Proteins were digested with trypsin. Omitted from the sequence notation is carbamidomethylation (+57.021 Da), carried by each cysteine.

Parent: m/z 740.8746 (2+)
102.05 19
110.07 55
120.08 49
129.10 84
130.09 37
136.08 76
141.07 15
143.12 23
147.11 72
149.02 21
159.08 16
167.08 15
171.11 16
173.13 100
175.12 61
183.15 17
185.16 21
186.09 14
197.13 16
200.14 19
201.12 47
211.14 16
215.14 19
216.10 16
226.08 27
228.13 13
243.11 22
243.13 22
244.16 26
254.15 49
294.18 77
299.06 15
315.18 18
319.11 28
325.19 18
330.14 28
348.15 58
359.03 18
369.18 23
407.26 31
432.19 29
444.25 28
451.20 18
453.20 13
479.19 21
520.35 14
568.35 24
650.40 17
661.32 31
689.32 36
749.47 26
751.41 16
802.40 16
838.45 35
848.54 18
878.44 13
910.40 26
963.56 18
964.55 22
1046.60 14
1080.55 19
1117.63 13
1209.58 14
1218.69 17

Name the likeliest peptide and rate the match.
#1 ASIENQSCALIFK: confident, 99%

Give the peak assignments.
y1-H2O = 129.10, y2 = 294.18, y1 = 147.11, F immonium = 120.08, b3-H2O = 254.15, y1-NH3 = 130.09, y7 = 838.45, y3 = 407.26, internal-SCAL = 432.19, internal-NQS = 330.14, internal-SCA = 319.11, a3 = 244.16, y9 = 1080.55, E immonium = 102.05, y6 = 751.41, b2 = 159.08, b2-H2O = 141.07, y4 = 520.35

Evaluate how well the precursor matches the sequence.
Calculated m/z: 740.8769; error: -3.0 ppm.